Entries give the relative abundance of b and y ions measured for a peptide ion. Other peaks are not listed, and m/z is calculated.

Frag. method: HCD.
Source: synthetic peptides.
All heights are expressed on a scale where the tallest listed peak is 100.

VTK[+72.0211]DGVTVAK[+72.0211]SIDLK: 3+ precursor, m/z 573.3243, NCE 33
(147.1128, 30) [y(1)]
(201.1234, 37) [b(2)]
(260.1969, 46) [y(2)]
(375.2238, 24) [y(3)]
(387.2056, 8) [b(7)++]
(388.2316, 3) [y(6)++]
(401.2395, 14) [b(3)]
(423.7502, 5) [y(7)++]
(473.2844, 3) [y(8)++]
(488.3079, 13) [y(4)]
(516.2664, 28) [b(4)]
(573.2878, 48) [b(5)]
(573.3425, 60) [y(10)++]
(575.3399, 68) [y(5)]
(672.3563, 12) [b(6)]
(773.4039, 15) [b(7)]
(775.4560, 54) [y(6)]
(846.4931, 100) [y(7)]
(872.4724, 4) [b(8)]
(943.5095, 3) [b(9)]
(945.5615, 22) [y(8)]
(1046.6093, 9) [y(9)]

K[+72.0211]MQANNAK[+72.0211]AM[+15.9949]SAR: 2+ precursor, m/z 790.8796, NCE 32
(175.1190, 72) [y(1)]
(246.1561, 7) [y(2)]
(332.1638, 100) [b(2)]
(333.1881, 41) [y(3)]
(460.2224, 43) [b(3)]
(480.2235, 43) [y(4)]
(531.2595, 30) [b(4)]
(551.2606, 84) [y(5)]
(645.3025, 26) [b(5)]
(751.3767, 55) [y(6)]
(822.4138, 50) [y(7)]
(830.3825, 8) [b(7)]
(936.4567, 85) [y(8)]
(1030.4987, 2) [b(8)]
(1050.4996, 91) [y(9)]
(1121.5367, 87) [y(10)]
(1249.5953, 75) [y(11)]

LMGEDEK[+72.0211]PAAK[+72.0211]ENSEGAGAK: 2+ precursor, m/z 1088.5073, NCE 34
(147.1128, 4) [y(1)]
(218.1499, 2) [y(2)]
(245.1318, 6) [b(2)]
(275.1714, 6) [y(3)]
(302.1533, 4) [b(3)]
(346.2085, 3) [y(4)]
(403.2299, 14) [y(5)]
(431.1959, 2) [b(4)]
(532.2725, 6) [y(6)]
(546.2228, 5) [b(5)]
(619.3046, 9) [y(7)]
(651.3203, 6) [y(13)++]
(675.2654, 1) [b(6)]
(733.3475, 14) [y(8)]
(751.3783, 3) [y(14)++]
(862.3901, 16) [y(9)]
(875.3815, 2) [b(7)]
(1043.4714, 1) [b(9)]
(1062.5062, 14) [y(10)]
(1114.5085, 2) [b(10)]
(1133.5433, 12) [y(11)]
(1204.5804, 7) [y(12)]
(1301.6332, 100) [y(13)]
(1501.7493, 8) [y(14)]
(1745.8188, 2) [y(16)]

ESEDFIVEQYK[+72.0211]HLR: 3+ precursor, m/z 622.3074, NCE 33
(175.1190, 100) [y(1)]
(217.0819, 10) [b(2)]
(288.2030, 24) [y(2)]
(425.2619, 31) [y(3)]
(458.7536, 8) [y(6)++]
(523.2749, 16) [y(7)++]
(572.8091, 44) [y(8)++]
(625.3780, 26) [y(4)]
(629.3511, 16) [y(9)++]
(702.8853, 8) [y(10)++]
(760.3988, 8) [y(11)++]
(788.4413, 47) [y(5)]
(916.4999, 45) [y(6)]
(1045.5425, 78) [y(7)]
(1144.6110, 49) [y(8)]
(1257.6949, 5) [y(9)]

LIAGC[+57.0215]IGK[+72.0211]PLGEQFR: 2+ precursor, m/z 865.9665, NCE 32
(175.1190, 7) [y(1)]
(227.1754, 23) [b(2)]
(298.2125, 5) [b(3)]
(322.1874, 3) [y(2)]
(355.2340, 4) [b(4)]
(423.7271, 1) [y(7)++]
(450.2459, 7) [y(3)]
(515.2646, 1) [b(5)]
(523.7851, 2) [y(8)++]
(579.2885, 2) [y(4)]
(608.8379, 2) [y(10)++]
(628.3487, 1) [b(6)]
(636.3100, 13) [y(5)]
(685.3702, 2) [b(7)]
(717.3639, 1) [y(12)++]
(749.3940, 2) [y(6)]
(752.8824, 1) [y(13)++]
(778.9107, 2) [b(14)++]
(846.4468, 100) [y(7)]
(982.5390, 1) [b(9)]
(1046.5629, 8) [y(8)]
(1103.5844, 59) [y(9)]
(1152.6445, 1) [b(11)]
(1216.6685, 16) [y(10)]
(1376.6991, 4) [y(11)]
(1433.7206, 5) [y(12)]

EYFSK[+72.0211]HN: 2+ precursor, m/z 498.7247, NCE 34
(133.0608, 6) [y(1)]
(270.1197, 100) [y(2)]
(279.1375, 4) [y(4)++]
(293.1132, 9) [b(2)]
(352.6718, 12) [y(5)++]
(434.2034, 1) [y(6)++]
(440.1816, 1) [b(3)]
(470.2358, 27) [y(3)]
(557.2678, 75) [y(4)]
(704.3362, 48) [y(5)]
(867.3995, 3) [y(6)]

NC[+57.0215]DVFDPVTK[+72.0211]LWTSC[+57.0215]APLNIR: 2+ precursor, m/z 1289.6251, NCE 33
(175.1190, 32) [y(1)]
(288.2030, 13) [y(2)]
(402.2459, 19) [y(3)]
(515.3300, 9) [y(4)]
(612.3828, 100) [y(5)]
(683.4199, 42) [y(6)]

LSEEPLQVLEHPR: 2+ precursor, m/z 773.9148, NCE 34
(175.1190, 5) [y(1)]
(201.1234, 9) [b(2)]
(272.1717, 23) [y(2)]
(330.1660, 6) [b(3)]
(375.7165, 1) [y(6)++]
(409.2306, 20) [y(3)]
(439.7458, 2) [y(7)++]
(459.2086, 6) [b(4)]
(496.2878, 2) [y(8)++]
(538.2732, 12) [y(4)]
(544.8142, 24) [y(9)++]
(556.2613, 2) [b(5)]
(609.3355, 1) [y(10)++]
(651.3573, 30) [y(5)]
(669.3454, 1) [b(6)]
(673.8568, 1) [y(11)++]
(717.3728, 3) [y(12)++]
(750.4257, 31) [y(6)]
(797.4039, 2) [b(7)]
(878.4843, 26) [y(7)]
(896.4724, 2) [b(8)]
(991.5684, 15) [y(8)]
(1088.6211, 100) [y(9)]
(1217.6637, 9) [y(10)]
(1275.6580, 2) [b(11)]
(1346.7063, 8) [y(11)]
(1433.7383, 3) [y(12)]